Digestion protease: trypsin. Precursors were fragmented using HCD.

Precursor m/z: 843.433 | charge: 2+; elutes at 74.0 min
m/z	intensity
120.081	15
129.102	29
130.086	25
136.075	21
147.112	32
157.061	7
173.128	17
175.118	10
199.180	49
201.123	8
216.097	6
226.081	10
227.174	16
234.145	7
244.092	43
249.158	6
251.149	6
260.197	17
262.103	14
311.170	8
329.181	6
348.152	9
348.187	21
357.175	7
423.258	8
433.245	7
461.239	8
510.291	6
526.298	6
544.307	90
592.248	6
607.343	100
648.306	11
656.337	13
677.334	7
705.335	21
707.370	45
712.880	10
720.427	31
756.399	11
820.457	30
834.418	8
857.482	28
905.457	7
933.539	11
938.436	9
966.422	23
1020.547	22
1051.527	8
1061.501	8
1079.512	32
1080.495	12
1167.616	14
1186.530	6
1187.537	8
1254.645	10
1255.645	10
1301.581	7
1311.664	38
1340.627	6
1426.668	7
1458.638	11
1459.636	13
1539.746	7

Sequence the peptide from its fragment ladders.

Charge 2+ and m/z 843.433 put the neutral mass of the precursor at 1684.851 Da.

y series, read from the C-terminus, beginning at water plus a proton (19.018):
y1 147.112: +128.094 = K
y2 260.197: +113.085 = L/I
y3 423.258: +163.061 = Y
y4 510.291: +87.033 = S
y5 607.343: +97.052 = P
y6 720.427: +113.084 = L/I
y7 857.482: +137.055 = H
y8 1020.547: +163.065 = Y
y9 1167.616: +147.069 = F
y10 1254.645: +87.029 = S
y11 1311.664: +57.019 = G
What remains between the final y ion and the whole peptide (MH+)? 374.19 = residues not identified by this step

b ladder from the N-terminus, baseline proton = 1.007:
b(n) 262.103: +261.096 = possibly C(+57.02) + T, or F + N, or M(+15.99) + N (order not shown)
b(n) 966.422: +704.319 = residues not identified by this step
b(n) 1079.512: +113.090 = L/I
b(n) 1426.668: +347.156 = residues not identified by this step
b(n) 1539.746: +113.078 = L/I
What remains between the final b ion and the whole peptide (MH+, less water)? 128.10 = K

Across the two ladders, b 262.103 to the complement of y 1311.664: 113.10 = L/I

Sequence with mass gaps: [261.096]LGSFYHLPSYLK. L stands for leucine or isoleucine, which have the same mass.

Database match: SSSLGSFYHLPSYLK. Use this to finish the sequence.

- SSS: calculated 261.096, observed 261.096
Total: 1684.846 Da calculated, 1684.851 Da from the precursor.

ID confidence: 90%
Peak annotations:
y1	147.112
y2	260.197
y3	423.258
y4	510.291
y5	607.343
y6	720.427
y7	857.482
y8	1020.547
y9	1167.616
y10	1254.645
y11	1311.664
y11²⁺	656.337
y12²⁺	712.880
y13²⁺	756.399
b3	262.103
b9	966.422
b10	1079.512
b13	1426.668
b14	1539.746
y1-H2O	129.102
y1-NH3	130.086
b2-H2O	157.061
b3-H2O	244.092
b4-H2O	357.175
b7-H2O	648.306
b10-H2O	1061.501
a9	938.436
parent-H2O²⁺	834.418
internal-SL-CO	173.128
internal-SL	201.123
internal-HL	251.149
internal-PSY	348.152
internal-LPSY	461.239
imm. F	120.081
imm. Y	136.075
y10+i	1255.645